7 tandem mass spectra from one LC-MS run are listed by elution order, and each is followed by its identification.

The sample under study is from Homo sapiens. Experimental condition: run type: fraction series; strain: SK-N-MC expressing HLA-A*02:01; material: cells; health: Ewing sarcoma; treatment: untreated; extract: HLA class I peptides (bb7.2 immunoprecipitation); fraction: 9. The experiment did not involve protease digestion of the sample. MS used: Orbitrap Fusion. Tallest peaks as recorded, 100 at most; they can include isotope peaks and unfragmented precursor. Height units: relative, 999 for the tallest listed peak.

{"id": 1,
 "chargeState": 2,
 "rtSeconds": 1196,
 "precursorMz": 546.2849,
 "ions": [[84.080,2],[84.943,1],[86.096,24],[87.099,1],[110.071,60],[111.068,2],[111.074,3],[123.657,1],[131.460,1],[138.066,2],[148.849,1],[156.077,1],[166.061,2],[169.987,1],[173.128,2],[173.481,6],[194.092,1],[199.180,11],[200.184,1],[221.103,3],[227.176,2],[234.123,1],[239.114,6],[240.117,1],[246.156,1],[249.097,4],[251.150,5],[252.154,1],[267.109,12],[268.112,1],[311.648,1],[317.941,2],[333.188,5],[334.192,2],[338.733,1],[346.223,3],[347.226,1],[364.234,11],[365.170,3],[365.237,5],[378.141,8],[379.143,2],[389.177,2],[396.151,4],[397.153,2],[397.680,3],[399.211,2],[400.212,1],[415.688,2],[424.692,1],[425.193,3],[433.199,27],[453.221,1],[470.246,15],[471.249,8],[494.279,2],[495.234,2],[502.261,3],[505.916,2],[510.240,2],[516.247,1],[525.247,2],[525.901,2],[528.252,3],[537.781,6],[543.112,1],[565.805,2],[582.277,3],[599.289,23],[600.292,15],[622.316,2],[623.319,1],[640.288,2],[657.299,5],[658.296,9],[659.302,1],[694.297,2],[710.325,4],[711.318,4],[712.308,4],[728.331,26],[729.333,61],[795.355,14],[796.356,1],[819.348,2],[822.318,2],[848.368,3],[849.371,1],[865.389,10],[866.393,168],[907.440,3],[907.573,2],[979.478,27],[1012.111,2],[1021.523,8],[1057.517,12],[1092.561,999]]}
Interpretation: LLHEEHSRA, 0.90
Mods: none; Formula: C46H74N16O15; Calculated monoisotopic mass: 1090.5520 Da; Intensity explained: 15%; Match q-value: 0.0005
Interpreted peaks: 86.096 = L/I immonium; 87.099 = L/I immonium M+1; 110.071 = H immonium; 111.074 = H immonium M+1; 199.180 = a2; 200.184 = a2 M+1; 227.176 = b2; 246.156 = y2; 333.188 = y3; 334.192 = y3 M+1; 346.223 = b3-H2O; 347.226 = b3-H2O M+1; 364.234 = b3; 365.237 = b3 M+1; 433.199 = y7^2; 453.221 = y4-NH3; 470.246 = y4; 471.249 = y4 M+1; 599.289 = y5; 600.292 = y5 M+1; 622.316 = b5; 623.319 = b5 M+1; 710.325 = y6-H2O; 728.331 = y6; 848.368 = y7-NH3; 849.371 = y7-NH3 M+1; 865.389 = y7

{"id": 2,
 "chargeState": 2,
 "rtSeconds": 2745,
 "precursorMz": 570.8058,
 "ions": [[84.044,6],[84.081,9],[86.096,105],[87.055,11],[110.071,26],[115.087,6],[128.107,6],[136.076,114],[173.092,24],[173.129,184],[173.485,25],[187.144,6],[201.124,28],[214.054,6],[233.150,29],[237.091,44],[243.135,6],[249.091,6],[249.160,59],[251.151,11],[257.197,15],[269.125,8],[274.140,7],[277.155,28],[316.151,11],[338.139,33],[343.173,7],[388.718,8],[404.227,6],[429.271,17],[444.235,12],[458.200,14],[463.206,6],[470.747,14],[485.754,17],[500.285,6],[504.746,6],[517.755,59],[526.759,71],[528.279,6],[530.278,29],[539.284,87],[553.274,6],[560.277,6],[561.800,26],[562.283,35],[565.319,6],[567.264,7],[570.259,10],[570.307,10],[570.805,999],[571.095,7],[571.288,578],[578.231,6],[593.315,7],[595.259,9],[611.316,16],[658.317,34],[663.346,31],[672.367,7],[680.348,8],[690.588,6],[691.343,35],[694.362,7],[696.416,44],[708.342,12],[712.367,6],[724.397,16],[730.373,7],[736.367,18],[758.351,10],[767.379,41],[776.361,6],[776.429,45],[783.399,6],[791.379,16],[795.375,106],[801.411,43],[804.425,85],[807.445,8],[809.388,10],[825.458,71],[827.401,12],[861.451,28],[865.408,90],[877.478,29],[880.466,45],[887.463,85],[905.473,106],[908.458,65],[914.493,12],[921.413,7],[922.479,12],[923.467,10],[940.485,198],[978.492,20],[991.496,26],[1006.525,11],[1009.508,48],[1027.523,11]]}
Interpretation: SLDEGRHLTL, 0.99
Mods: none; Formula: C48H81N15O17; Calculated monoisotopic mass: 1139.5935 Da; Intensity explained: 49%; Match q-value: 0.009
Interpreted peaks: 84.044 = E-H2O immonium; 86.096 = L/I immonium; 110.071 = H immonium; 173.129 = a2; 201.124 = b2; 233.150 = y2; 316.151 = b3; 343.173 = EGR internal; 404.227 = y7-H2O^2; 458.200 = DEGR internal; 470.747 = y8^2; 561.800 = parent-H2O^2; 570.805 = parent^2; 658.317 = b6; 696.416 = y6; 767.379 = a7; 795.375 = b7; 807.445 = y7-H2O; 825.458 = y7; 880.466 = a8; 908.458 = b8; 922.479 = y8-H2O; 923.467 = y8-NH3; 940.485 = y8; 991.496 = b9-H2O; 1009.508 = b9
Further peaks fit a co-eluting peptide: YLERELTM[Oxidation]A, charge 2, m/z 571.28; its peaks: 237.091 = y2; 277.155 = b2; 338.139 = y3; 691.343 = b5; 736.367 = y6; 804.425 = b6; 865.408 = y7; 905.473 = b7; 978.492 = y8

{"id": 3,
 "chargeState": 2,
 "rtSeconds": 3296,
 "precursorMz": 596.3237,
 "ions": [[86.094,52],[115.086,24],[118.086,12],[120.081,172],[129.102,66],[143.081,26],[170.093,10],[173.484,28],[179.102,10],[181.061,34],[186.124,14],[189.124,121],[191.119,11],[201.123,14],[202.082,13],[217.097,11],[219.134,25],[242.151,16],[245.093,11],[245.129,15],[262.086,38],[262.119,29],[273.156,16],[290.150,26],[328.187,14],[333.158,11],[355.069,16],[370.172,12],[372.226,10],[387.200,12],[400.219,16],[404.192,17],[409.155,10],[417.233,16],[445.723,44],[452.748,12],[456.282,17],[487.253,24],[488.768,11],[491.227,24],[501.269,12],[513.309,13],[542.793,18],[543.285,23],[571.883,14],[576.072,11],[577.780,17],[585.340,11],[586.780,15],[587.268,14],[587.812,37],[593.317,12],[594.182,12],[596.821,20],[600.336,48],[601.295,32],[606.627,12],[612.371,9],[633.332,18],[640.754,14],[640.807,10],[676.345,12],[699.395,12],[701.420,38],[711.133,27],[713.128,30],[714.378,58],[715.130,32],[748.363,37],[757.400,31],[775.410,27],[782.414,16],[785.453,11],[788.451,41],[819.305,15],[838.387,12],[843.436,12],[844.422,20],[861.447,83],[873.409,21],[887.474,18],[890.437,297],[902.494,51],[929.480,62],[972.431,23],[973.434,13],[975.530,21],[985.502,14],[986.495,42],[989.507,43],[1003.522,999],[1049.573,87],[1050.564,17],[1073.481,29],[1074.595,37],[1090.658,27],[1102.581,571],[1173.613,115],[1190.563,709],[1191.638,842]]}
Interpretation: AAFNSGKVDIVA, 0.99
Mods: none; Formula: C53H86N14O17; Calculated monoisotopic mass: 1190.6295 Da; Intensity explained: 65%; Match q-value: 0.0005
Interpreted peaks: 86.094 = L/I immonium; 115.086 = a2; 120.081 = F immonium; 143.081 = b2; 186.124 = GK internal; 189.124 = y2; 202.082 = NS internal; 262.119 = FN internal; 273.156 = SGK internal; 290.150 = b3; 328.187 = VDI internal; 333.158 = AFN internal; 372.226 = SGKV internal; 387.200 = NSGK internal; 400.219 = GKVD internal; 404.192 = b4; 417.233 = y4; 445.723 = b9^2; 456.282 = KVDI internal; 491.227 = b5; 542.793 = b11-H2O^2; 543.285 = b11-NH3^2; 587.812 = parent-NH3^2; 676.345 = b7; 701.420 = y7; 757.400 = b8-H2O; 775.410 = b8; 788.451 = y8; 873.409 = b9-NH3; 890.437 = b9; 902.494 = y9; 975.530 = a10; 985.502 = b10-H2O; 986.495 = b10-NH3; 1003.522 = b10; 1049.573 = y10; 1074.595 = a11; 1102.581 = b11; 1191.638 = parent

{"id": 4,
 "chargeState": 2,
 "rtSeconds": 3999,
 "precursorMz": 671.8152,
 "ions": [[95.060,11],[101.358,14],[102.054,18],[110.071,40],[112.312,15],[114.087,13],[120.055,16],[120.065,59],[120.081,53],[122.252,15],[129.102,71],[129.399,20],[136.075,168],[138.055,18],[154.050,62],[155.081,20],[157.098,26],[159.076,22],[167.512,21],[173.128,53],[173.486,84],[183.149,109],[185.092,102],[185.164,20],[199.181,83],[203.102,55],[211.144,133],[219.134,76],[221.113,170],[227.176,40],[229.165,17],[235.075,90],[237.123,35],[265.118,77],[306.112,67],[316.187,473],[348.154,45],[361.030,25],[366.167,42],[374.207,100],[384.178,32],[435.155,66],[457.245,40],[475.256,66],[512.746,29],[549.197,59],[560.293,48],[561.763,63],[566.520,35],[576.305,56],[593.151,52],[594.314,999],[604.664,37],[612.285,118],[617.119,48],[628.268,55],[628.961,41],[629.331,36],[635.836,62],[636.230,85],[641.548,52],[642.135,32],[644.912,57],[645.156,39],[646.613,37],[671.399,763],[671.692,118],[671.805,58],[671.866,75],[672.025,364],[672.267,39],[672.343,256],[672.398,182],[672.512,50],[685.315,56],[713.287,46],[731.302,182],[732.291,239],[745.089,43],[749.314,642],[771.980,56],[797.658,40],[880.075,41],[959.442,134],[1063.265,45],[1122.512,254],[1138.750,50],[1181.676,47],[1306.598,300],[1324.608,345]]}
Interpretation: SM[Oxidation]AENSIPLYTT, 0.99
Mods: oxidation on M2; Formula: C57H91N13O22S; Calculated monoisotopic mass: 1341.6122 Da; Intensity explained: 43%; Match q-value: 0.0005
Interpreted peaks: 102.054 = y1-H2O; 120.065 = y1; 136.075 = Y immonium; 183.149 = IP-CO internal; 203.102 = y2-H2O; 211.144 = IP internal; 221.113 = y2; 235.075 = b2; 237.123 = YT-CO internal; 265.118 = YT internal; 306.112 = b3; 366.167 = y3-H2O; 374.207 = PLY internal; 384.178 = y3; 435.155 = b4; 475.256 = PLYT internal; 549.197 = b5; 576.305 = y5-H2O; 594.314 = y5; 636.230 = b6; 685.315 = b7-CH4SO; 731.302 = b7-H2O; 732.291 = b7-NH3; 749.314 = b7; 959.442 = b9; 1122.512 = b10

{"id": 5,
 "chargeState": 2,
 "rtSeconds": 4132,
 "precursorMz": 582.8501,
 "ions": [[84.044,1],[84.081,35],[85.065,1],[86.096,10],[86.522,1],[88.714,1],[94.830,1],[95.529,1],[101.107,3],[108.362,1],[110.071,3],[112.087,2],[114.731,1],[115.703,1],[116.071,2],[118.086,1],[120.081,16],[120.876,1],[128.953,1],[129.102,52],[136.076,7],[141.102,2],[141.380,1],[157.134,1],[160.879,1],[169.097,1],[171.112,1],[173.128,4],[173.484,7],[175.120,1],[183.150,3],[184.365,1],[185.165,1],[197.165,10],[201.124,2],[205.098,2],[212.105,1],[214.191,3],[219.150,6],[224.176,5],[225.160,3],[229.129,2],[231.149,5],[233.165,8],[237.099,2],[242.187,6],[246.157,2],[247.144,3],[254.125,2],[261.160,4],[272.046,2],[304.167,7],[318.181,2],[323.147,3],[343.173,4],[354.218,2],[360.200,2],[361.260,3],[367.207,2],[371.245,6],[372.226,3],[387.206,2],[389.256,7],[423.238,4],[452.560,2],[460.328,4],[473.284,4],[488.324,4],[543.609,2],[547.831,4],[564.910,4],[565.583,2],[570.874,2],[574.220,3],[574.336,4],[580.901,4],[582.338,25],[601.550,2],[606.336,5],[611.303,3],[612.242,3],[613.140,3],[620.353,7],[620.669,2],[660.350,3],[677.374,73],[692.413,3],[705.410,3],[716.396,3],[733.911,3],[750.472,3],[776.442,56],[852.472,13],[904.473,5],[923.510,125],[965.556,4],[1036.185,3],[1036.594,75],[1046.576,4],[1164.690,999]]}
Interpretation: KLFVGFLNRA, 0.90
Mods: none; Formula: C56H89N15O12; Calculated monoisotopic mass: 1163.6815 Da; Intensity explained: 85%; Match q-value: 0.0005
Interpreted peaks: 84.081 = K-NH3 immonium; 86.096 = L/I immonium; 101.107 = a1; 112.087 = R-NH3 immonium; 120.081 = F immonium; 214.191 = a2; 224.176 = b2-H2O; 225.160 = b2-NH3; 229.129 = y2-NH3; 242.187 = b2; 246.157 = y2; 304.167 = FVG internal; 318.181 = GFL internal; 343.173 = y3-NH3; 360.200 = y3; 361.260 = a3; 371.245 = b3-H2O; 372.226 = b3-NH3; 389.256 = b3; 460.328 = a4; 473.284 = y4; 488.324 = b4; 574.336 = parent-NH3^2; 620.353 = y5; 660.350 = y6-NH3; 677.374 = y6; 692.413 = b6; 776.442 = y7; 923.510 = y8; 1036.594 = y9; 1164.690 = parent

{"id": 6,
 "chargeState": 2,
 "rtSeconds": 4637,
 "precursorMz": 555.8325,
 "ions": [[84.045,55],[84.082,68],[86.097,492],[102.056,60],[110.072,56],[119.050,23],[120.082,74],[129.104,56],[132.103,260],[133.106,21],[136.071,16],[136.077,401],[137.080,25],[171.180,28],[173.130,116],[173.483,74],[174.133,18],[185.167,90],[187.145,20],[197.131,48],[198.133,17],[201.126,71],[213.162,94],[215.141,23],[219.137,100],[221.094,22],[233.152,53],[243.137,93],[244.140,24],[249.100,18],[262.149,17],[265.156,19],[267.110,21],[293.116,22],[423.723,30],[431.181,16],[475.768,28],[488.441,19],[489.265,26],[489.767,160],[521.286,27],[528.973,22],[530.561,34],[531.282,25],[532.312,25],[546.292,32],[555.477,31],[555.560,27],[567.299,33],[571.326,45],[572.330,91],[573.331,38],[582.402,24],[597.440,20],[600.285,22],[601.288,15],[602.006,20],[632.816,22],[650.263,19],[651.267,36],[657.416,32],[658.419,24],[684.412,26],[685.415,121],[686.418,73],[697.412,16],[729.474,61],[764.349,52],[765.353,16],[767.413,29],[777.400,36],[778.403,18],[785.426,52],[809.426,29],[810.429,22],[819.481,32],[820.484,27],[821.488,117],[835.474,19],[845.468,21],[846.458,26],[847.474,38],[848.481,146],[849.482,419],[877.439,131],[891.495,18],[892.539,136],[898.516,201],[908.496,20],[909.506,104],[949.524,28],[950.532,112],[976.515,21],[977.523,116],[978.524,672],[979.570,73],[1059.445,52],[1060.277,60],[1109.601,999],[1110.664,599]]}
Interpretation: VLIKQFYSL, 0.99
Mods: none; Formula: C55H87N11O13; Calculated monoisotopic mass: 1109.6485 Da; Intensity explained: 36%; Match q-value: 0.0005
Interpreted peaks: 84.045 = Q-NH3 immonium; 84.082 = K-NH3 immonium; 86.097 = L/I immonium; 120.082 = F immonium; 132.103 = y1; 133.106 = y1 M+1; 136.077 = Y immonium; 137.080 = Y immonium M+1; 185.167 = a2; 201.126 = y2-H2O; 213.162 = b2; 219.137 = y2; 567.299 = KQFY internal; 582.402 = b5; 729.474 = b6; 767.413 = y6-H2O; 785.426 = y6; 892.539 = b7; 898.516 = y7; 979.570 = b8; 1110.664 = parent
Further peaks fit a co-eluting peptide: SLVRDLYEI, charge 2, m/z 554.31; its peaks: 571.326 = b5; 684.412 = b6; 847.474 = b7; 976.515 = b8

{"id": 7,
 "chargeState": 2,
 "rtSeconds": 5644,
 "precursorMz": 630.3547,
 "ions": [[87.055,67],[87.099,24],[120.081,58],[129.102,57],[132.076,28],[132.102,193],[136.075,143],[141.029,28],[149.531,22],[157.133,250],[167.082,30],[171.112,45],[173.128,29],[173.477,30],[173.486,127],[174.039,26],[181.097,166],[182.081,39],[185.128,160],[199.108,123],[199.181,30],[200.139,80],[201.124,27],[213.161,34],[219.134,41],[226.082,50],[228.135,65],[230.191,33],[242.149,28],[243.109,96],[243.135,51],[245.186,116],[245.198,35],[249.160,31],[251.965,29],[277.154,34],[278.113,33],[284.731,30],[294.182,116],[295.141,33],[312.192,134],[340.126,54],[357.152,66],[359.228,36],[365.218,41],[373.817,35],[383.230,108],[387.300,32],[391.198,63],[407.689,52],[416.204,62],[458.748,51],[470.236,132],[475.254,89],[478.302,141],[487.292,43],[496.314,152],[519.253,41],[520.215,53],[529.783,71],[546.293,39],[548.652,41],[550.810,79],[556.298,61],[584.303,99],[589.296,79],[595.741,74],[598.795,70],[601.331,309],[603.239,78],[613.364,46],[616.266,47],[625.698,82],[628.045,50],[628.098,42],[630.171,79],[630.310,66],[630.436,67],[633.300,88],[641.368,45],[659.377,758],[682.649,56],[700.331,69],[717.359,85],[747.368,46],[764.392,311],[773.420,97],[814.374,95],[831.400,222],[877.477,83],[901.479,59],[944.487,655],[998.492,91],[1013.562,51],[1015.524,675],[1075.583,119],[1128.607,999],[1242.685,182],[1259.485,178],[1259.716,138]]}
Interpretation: ALPTLYNQNLL, 0.99
Mods: none; Formula: C58H94N14O17; Calculated monoisotopic mass: 1258.6921 Da; Intensity explained: 63%; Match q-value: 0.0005
Interpreted peaks: 87.055 = N immonium; 132.102 = y1; 136.075 = Y immonium; 157.133 = a2; 171.112 = PT-CO internal; 181.097 = PT-H2O internal; 185.128 = b2; 199.108 = PT internal; 200.139 = NL-CO internal; 228.135 = NL internal; 243.109 = NQ internal; 245.186 = y2; 249.160 = LY-CO internal; 277.154 = LY internal; 278.113 = YN internal; 294.182 = LPT-H2O internal; 312.192 = LPT internal; 357.152 = NQN internal; 359.228 = y3; 365.218 = b4-H2O; 383.230 = b4; 391.198 = LYN internal; 470.236 = NQNL internal; 475.254 = PTLY internal; 478.302 = b5-H2O; 487.292 = y4; 496.314 = b5; 519.253 = LYNQ internal; 520.215 = YNQN internal; 584.303 = y5-NH3; 589.296 = PTLYN internal; 601.331 = y5; 641.368 = b6-H2O; 659.377 = b6; 717.359 = PTLYNQ internal; 747.368 = y6-NH3; 764.392 = y6; 773.420 = b7; 877.477 = y7; 901.479 = b8; 998.492 = b9-NH3; 1015.524 = b9; 1075.583 = y9; 1128.607 = b10